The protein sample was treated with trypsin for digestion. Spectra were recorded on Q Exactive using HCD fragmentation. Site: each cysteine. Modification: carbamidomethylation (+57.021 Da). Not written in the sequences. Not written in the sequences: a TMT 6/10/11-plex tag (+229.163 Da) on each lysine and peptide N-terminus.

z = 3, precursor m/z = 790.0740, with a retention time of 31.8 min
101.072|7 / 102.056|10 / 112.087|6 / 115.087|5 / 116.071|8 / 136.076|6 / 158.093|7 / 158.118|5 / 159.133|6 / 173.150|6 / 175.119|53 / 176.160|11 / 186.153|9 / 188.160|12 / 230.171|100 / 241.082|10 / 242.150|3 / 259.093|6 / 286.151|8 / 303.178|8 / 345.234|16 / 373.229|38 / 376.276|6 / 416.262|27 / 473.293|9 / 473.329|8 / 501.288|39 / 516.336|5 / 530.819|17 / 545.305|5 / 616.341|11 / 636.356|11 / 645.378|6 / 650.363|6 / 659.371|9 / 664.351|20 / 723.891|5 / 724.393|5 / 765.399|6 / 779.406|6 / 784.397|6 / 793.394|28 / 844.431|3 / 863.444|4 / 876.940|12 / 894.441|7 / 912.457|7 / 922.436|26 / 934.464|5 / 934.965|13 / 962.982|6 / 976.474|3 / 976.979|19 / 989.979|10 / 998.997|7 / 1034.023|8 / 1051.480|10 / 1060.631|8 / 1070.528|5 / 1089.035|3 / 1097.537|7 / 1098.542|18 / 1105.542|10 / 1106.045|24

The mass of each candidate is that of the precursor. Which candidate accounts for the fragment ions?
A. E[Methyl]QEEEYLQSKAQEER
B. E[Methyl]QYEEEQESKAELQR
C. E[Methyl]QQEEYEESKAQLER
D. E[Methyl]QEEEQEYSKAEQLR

Option B. Matching b and y ions: 7 for A, 19 for B, 12 for C and 13 for D.

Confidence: 90%
Matched peaks:
230.171  tag ion
175.119  y1
501.288  b2
373.229  b1
793.394  b4
416.262  y3
922.436  b5
664.351  b3
976.979  b12 2+
530.819  y7 2+
345.234  a1
876.940  b10 2+
616.341  y5
636.356  a3
102.056  imm E
1051.480  b6
989.979  y14-NH3 2+
241.082  int. EE-H2O
659.371  y9 2+
473.293  a2
1060.631  y7
286.151  y2-NH3
303.178  y2
158.093  y1-NH3
912.457  b11 2+
894.441  a5
101.072  imm Q
136.076  imm Y
650.363  y9-H2O 2+
645.378  int. ESKA
784.397  prec-NH3 3+
112.087  imm R-NH3
765.399  a4
259.093  int. EE
779.406  y11-H2O 2+
516.336  int. SKA
724.393  y10 2+ 13C
545.305  y4
723.891  y10 2+
934.464  y13 2+
242.150  int. LQ
1089.035  b14-NH3 2+